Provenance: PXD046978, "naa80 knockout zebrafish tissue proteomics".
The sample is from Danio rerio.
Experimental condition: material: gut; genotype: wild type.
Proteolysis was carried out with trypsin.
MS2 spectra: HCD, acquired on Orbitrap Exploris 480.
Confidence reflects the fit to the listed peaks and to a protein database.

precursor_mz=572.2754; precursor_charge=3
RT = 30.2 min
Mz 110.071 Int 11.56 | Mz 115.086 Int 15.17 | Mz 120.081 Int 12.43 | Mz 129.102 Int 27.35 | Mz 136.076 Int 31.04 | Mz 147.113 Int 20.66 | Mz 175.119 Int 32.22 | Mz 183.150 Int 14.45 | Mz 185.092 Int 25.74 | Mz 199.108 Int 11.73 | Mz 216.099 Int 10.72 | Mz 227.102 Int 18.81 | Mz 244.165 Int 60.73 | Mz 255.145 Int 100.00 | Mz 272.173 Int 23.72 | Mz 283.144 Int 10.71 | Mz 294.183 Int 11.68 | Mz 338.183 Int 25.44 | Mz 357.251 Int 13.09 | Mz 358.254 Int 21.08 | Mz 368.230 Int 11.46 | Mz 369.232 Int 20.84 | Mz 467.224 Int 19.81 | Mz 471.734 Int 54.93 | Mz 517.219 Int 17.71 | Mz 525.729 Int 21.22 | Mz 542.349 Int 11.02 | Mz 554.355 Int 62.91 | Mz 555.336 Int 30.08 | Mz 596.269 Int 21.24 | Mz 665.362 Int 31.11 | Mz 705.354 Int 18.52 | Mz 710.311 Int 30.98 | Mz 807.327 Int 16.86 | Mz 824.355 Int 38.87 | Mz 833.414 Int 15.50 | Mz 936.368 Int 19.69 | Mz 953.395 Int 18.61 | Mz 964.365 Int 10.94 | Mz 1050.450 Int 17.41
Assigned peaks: 175.12 -> y1, 338.18 -> y2, 467.22 -> y3, 596.27 -> y4, 710.31 -> y5, 824.36 -> y6, 953.40 -> y7, 1050.45 -> y8, 525.73 -> y8(2+), 665.36 -> b6, 807.33 -> y6-NH3, 936.37 -> y7-NH3, 517.22 -> y8-NH3(2+), 185.09 -> a2, 136.08 -> immonium Y
Rank 1: DPNKPLPENNEEYR
Reliability: very high, 99%
Molecular formula: C73H111N21O27; Calculated mass: 1713.7958 Da; Mass error: +5.0 ppm; Backbone bonds with an ion: 8 of 13; Taxon: Danio rerio; Precursor neutral mass: 1713.804 Da; Stretches of unproven order: D1-L6